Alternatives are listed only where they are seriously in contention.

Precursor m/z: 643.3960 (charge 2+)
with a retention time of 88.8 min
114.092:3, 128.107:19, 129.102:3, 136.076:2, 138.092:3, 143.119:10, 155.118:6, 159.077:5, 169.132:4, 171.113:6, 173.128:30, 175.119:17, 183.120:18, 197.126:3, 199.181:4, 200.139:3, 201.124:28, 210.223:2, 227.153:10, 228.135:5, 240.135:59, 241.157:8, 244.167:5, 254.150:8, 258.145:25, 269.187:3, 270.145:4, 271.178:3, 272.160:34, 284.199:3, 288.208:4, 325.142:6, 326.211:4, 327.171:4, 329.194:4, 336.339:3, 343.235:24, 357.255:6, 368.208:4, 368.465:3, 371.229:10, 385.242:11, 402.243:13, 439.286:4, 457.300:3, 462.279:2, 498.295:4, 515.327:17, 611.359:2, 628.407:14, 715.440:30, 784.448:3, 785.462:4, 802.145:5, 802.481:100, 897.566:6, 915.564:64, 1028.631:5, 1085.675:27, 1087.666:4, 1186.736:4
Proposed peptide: VTGLLSSLLNIR (very high, 99%)
Chemical formula: C57H104N16O17
Calculated mass: 1284.7765 Da
Precursor error: +0.7 ppm
Matched intensity: 79%
Observed mass: 1284.777 Da
Stretches of unproven order: none
Assigned peaks: 143.119 int. GL-28; 159.077 int. TG; 171.113 int. GL; 173.128 a2; 175.119 y1; 200.139 int. LN-28; 201.124 b2; 228.135 int. LN; 240.135 b3-18; 254.150 int. TGL-18; 258.145 b3; 271.178 y2-17; 272.160 int. TGL; 284.199 int. GLL; 288.208 y2; 343.235 a4; 371.229 b4; 385.242 int. TGLL; 402.243 y3; 498.295 y4-17; 515.327 y4; 628.407 y5; 715.440 y6; 785.462 y7-17; 802.481 y7; 897.566 y8-18; 915.564 y8; 1028.631 y9; 1085.675 y10; 1186.736 y11

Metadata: The sample comes from Streptococcus pneumoniae TIGR4. The study checks for ribosomal protein bL27 and its N-terminal processing in purified 70S ribosomes of Streptococcus pneumoniae. Ribosomes from wild-type TIGR4 are compared with those from a TIGR4 mutant lacking the Prp protease, one run each. Recorded for this sample: strain: TIGR4; material: purified 70S ribosome; extract: in-gel trypsin digest, three gel slices. The peptides come from proteins digested with trypsin. Mass spectrometer used: Q Exactive HF.